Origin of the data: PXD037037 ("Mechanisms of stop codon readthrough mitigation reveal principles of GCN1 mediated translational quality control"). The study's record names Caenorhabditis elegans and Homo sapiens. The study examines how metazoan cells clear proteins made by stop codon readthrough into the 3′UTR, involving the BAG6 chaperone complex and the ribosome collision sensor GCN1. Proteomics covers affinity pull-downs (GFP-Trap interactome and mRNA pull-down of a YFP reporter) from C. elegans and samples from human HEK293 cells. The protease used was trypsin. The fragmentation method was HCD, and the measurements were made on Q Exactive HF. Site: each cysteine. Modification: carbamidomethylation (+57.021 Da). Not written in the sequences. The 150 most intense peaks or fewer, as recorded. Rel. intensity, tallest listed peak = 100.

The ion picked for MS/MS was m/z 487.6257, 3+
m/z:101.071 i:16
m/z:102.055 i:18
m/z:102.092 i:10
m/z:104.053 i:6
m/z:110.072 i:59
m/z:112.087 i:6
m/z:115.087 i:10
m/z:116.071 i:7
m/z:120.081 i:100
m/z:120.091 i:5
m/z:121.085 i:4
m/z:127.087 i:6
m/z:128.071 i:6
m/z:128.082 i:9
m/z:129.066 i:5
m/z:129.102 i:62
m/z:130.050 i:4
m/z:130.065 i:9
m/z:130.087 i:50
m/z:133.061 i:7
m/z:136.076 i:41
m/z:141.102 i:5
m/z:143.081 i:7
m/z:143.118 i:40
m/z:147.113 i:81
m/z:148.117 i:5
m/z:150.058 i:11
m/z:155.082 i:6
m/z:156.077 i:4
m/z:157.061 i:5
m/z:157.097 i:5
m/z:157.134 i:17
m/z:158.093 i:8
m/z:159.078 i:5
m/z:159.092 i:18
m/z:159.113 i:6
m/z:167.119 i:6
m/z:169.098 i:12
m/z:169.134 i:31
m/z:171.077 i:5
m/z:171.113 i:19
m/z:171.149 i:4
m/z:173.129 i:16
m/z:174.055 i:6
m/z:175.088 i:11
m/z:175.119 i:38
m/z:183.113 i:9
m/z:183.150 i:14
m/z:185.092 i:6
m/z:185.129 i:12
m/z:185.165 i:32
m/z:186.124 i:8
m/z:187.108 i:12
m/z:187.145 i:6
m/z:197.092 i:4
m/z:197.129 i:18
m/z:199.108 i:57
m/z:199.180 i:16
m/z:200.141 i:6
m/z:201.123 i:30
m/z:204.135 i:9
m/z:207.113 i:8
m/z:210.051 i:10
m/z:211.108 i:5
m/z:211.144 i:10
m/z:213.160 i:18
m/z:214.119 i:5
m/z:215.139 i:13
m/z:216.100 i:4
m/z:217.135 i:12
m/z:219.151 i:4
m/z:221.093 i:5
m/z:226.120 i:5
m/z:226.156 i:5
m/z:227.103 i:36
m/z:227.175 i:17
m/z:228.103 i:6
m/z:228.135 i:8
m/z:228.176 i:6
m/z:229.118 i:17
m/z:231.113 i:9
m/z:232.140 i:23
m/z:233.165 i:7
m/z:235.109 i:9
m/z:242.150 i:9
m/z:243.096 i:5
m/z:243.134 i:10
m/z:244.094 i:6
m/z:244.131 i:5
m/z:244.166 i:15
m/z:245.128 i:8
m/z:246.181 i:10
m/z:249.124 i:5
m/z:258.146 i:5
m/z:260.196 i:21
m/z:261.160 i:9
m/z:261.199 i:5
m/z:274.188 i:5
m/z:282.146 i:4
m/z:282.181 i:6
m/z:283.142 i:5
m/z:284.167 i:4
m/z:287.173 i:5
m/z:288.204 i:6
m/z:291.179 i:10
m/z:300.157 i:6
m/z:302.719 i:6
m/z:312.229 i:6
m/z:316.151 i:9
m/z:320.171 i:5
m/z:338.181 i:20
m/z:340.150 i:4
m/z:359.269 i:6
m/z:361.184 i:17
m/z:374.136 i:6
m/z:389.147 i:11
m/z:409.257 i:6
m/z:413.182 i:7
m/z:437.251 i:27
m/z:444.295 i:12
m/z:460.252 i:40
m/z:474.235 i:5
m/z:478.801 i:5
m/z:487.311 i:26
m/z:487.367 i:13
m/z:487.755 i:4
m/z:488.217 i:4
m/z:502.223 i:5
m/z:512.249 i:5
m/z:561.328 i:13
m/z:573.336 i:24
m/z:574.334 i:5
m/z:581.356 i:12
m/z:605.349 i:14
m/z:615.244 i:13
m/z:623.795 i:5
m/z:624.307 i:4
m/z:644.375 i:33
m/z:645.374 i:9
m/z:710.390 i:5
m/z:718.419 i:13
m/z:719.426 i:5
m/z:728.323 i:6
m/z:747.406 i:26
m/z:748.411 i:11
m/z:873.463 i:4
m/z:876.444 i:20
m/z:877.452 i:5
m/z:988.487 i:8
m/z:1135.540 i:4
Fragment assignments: 175.12 [y1] | 232.14 [y2] | 361.18 [y3] | 460.25 [y4] | 573.34 [y5] | 287.17 [y5^2+] | 644.38 [y6] | 201.12 [b2] | 338.18 [b3] | 437.25 [b4] | 605.35 [b6] | 718.42 [b7] | 409.26 [b8^2+] | 158.09 [y1-17] | 183.11 [b2-18] | 320.17 [b3-18] | 173.13 [a2] | 282.18 [int PAL] | 102.06 [E immonium] | 110.07 [H immonium] | 112.09 [R-17 immonium] | 574.33 [y5 iso1] | 645.37 [y6 iso1] | 719.43 [b7 iso1]
Peptide call: ISHVPALVAIVEGR
ID confidence: 99%
Calculated monoisotopic mass: 1459.8511 Da
Precursor error: +2.9 ppm
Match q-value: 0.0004
From protein: DnaJ homolog subfamily C member 16 (dnj-8, Q95QQ1)
Taxon: Caenorhabditis elegans
Stretches of unproven order: I1-S2, P5-A6